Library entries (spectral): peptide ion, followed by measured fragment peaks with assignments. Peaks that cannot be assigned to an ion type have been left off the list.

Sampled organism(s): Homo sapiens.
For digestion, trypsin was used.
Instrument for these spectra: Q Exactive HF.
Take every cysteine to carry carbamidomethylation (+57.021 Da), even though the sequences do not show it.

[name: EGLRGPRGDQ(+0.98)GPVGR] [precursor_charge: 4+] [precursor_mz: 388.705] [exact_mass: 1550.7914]
n,Mass,I(rel),Annotation
1,331.209,1.00,y3
2,232.140,0.91,y2
3,460.738,0.76,b9-H2O(2+)
4,562.776,0.61,b11(2+)
5,553.771,0.55,b11-H2O(2+)
6,469.744,0.46,b9(2+)
7,175.119,0.33,y1
8,428.262,0.32,y4
9,525.260,0.30,b10-H2O(2+)
10,534.265,0.26,b10(2+)
11,215.114,0.18,y2-NH3
12,520.268,0.18,y10(2+)
13,214.634,0.16,y4(2+)
14,548.779,0.15,y11(2+)
15,158.092,0.15,y1-NH3
16,511.263,0.06,y10-H2O(2+)
Certainty: 98%

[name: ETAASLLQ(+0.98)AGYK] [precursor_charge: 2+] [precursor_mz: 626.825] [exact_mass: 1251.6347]
n,Mass,I(rel),Annotation
1,880.477,1.00,y8
2,680.361,0.75,y6
3,438.234,0.60,y4
4,793.445,0.46,y7
5,951.514,0.44,y9
6,284.124,0.44,b3-H2O
7,1022.552,0.42,y10
8,567.277,0.41,y5
9,213.087,0.36,b2-H2O
10,367.197,0.27,y3
11,203.103,0.14,a2
12,147.113,0.13,y1
13,136.076,0.10,immonium Y
14,355.161,0.09,b4-H2O
15,310.176,0.04,y2
Certainty: 99%